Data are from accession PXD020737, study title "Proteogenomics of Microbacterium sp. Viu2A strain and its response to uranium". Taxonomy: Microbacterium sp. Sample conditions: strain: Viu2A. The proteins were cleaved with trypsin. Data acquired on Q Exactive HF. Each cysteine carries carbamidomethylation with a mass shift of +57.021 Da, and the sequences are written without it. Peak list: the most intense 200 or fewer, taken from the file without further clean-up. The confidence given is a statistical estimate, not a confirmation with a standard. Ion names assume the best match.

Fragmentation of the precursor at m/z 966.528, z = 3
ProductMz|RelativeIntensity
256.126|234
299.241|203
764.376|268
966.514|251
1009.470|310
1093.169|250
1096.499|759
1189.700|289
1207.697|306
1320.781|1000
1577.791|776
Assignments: 764.376 is y8, 1009.470 is y11, 1096.499 is y12, 1577.791 is y17, 1207.697 is b11, 1320.781 is b12, 1189.700 is b11-H2O
ID: LITHLSQSLTLLPGTLISTGSPGGAGYSR
Confidence: low, 60%
Neutral mass: 2896.562 Da